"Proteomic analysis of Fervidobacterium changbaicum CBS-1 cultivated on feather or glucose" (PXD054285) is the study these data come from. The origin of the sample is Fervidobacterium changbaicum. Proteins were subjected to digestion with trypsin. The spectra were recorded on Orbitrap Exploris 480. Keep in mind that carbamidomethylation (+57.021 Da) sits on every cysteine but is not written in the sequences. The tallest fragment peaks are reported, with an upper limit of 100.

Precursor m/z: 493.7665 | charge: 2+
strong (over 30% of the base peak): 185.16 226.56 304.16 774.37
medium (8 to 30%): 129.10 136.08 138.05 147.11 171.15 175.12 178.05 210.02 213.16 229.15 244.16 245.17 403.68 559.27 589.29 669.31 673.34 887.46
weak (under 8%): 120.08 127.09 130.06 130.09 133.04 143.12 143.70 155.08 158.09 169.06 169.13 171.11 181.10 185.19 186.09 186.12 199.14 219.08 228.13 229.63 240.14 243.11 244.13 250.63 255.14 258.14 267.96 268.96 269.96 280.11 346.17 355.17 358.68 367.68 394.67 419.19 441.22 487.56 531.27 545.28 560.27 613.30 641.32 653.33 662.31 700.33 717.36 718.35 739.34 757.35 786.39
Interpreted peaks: y1 = 175.12, y2 = 304.16, y3 = 419.19, y5 = 589.29, y6 = 717.36, y7 = 774.37, y8 = 887.46, b2 = 213.16, y1-NH3 = 158.09, y6-NH3 = 700.33, y7-NH3 = 757.35, a2 = 185.16, int. IG-CO = 143.12, int. IG = 171.11, int. GQ = 186.09, int. GQG = 243.11
Sequence: VIGQGIDER
Match probability: 99%
Not ruled out: n/a
Mods: none
Calculated monoisotopic mass: 985.5193 Da
Intensity explained: 46%
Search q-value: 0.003
Protein match: cysteine-S-conjugate beta-lyase (CBS1_09430, A0AAE5XCT8)
Location: 408-416
Protein's organism: Fervidobacterium changbaicum
Measured neutral mass: 985.518 Da
Specificity: one end was not made by the enzyme